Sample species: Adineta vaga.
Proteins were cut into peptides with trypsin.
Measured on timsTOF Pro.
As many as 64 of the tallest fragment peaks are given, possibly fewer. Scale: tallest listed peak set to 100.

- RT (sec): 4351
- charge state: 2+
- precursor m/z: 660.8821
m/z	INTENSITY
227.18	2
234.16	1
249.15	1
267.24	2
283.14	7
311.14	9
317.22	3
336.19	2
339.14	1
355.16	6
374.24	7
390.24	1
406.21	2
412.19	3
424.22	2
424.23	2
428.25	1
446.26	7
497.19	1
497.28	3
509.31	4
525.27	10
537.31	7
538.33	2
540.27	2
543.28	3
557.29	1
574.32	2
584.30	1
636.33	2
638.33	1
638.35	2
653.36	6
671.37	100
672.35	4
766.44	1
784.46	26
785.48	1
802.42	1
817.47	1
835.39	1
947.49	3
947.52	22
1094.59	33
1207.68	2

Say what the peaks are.
317.22: y3 +GLK, 446.26: y4 +E, 574.32: y5 +Q, 671.37: y6 +P, 336.19: y6(2+), 784.46: y7 +I, 947.52: y8 +Y, 1094.59: y9 +F, 1207.68: y10 +I, 227.18: b2 +LI, 374.24: b3 +F, 537.31: b4 +Y, 428.25: y4-18, 557.29: y5-17, 653.36: y6-18, 766.44: y7-18, 509.31: a4, 283.14: int(FY-28), 311.14: int(FY), 355.16: int(PQE), 412.19: int(PQEG), 525.27: int(PQEGL)

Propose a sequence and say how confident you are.
LIFYIPQEGLK (secure, 99%)

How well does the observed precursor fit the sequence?
The mass error is +0.5 ppm, as the calculated m/z is 660.8817.

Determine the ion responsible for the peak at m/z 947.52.
m/z 947.52 corresponds to y8, i.e. the last 8 residues (YIPQEGLK), charge 1+.

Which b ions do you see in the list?
b2, b3 and b4.

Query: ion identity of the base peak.
The signal at m/z 671.37 is annotated y6: the last 6 residues (PQEGLK), charge 1+.